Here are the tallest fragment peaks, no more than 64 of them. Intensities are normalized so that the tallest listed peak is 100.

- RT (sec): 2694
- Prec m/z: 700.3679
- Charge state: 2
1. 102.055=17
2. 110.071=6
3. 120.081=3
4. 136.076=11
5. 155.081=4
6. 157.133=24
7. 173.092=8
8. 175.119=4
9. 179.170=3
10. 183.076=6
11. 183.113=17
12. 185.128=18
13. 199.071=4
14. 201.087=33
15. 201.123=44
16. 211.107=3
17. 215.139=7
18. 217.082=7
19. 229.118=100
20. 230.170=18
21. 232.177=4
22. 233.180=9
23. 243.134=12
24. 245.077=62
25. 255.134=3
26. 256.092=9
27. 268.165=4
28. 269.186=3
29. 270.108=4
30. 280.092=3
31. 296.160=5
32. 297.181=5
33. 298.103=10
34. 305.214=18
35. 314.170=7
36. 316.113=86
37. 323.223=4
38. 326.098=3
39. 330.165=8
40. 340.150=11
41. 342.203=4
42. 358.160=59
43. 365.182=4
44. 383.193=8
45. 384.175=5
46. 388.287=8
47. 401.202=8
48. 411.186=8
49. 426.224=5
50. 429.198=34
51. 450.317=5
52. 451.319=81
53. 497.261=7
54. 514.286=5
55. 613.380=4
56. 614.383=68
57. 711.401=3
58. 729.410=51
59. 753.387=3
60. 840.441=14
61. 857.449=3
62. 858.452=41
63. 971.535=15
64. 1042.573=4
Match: LDEALEDYK[+304.2071]
Probability correct: 99%
Also possible: none
Modified residues: a TMTpro tag on K9
Formula: C56[13C]7H99N11[15N]2O22
Intensity explained: 84%
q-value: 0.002
Source protein: Tetratricopeptide repeat protein 1 (TTC1, Q99614)
Protein positions: 205-213
Species: Homo sapiens
Observed mass: 1398.721 Da
Residues whose order the peaks leave open: L1-D2
Peak assignments: 229.118 b2, 316.113 internal-DEA, 451.319 y1, 614.383 y2, 245.077 internal-DE, 358.160 b3, 729.410 y3, 201.123 a2, 858.452 y4, 429.198 b4, 201.087 internal-EA, 157.133 internal-AL-CO, 305.214 intact tag, 185.128 internal-AL, 102.055 immonium E, 971.535 y5, 840.441 y4-H2O, 243.134 internal-LE, 340.150 b3-H2O, 136.076 immonium Y, 298.103 internal-DEA-H2O, 173.092 internal-EA-CO, 330.165 a3, 411.186 b4-H2O, 401.202 a4, 217.082 internal-DE-CO, 314.170 internal-EAL, 215.139 internal-LE-CO, 183.076 internal-EA-H2O, 296.160 internal-EAL-H2O, 1042.573 y6, 711.401 y3-H2O, 211.107 b2-H2O

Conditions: The origin of the sample is Homo sapiens. Sample conditions: strain: PC3; fraction: 17. Protease for the digest: trypsin. How were the spectra acquired? On Q Exactive, using HCD.